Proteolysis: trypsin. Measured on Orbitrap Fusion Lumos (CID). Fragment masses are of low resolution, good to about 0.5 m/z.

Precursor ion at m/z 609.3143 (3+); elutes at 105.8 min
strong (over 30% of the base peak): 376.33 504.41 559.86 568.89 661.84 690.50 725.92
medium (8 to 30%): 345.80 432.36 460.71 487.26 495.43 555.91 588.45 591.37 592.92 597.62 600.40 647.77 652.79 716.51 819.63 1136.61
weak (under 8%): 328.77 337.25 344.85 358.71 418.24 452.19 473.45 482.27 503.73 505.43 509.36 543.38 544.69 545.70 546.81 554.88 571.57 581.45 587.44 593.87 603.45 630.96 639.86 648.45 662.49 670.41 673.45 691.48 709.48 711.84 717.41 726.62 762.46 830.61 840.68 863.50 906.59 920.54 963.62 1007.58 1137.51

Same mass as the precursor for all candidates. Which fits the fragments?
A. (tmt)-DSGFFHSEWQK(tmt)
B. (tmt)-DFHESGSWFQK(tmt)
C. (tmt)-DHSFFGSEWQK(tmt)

C
Count of matched b and y ions: 15 for A, 8 for B and 21 for C.

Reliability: confident, 99%
Labelled peaks:
* 568.89 = b8++
* 504.41 = y2+
* 725.92 = b10++
* 376.33 = y1+
* 661.84 = b9++
* 559.86 = b8-H2O++
* 690.50 = y3+
* 495.43 = b7-H2O++
* 716.51 = b4+
* 1136.61 = b8+
* 345.80 = y3++
* 460.71 = b6++
* 555.91 = y7++
* 432.36 = b5++
* 819.63 = y4+
* 652.79 = b9-H2O++
* 863.50 = b5+
* 963.62 = y6+
* 505.43 = y2+ iso1
* 920.54 = b6+
* 358.71 = b4++
* 691.48 = y3+ iso1
* 717.41 = b4+ iso1
* 1007.58 = b7+
* 906.59 = y5+
* 1137.51 = b8+ iso1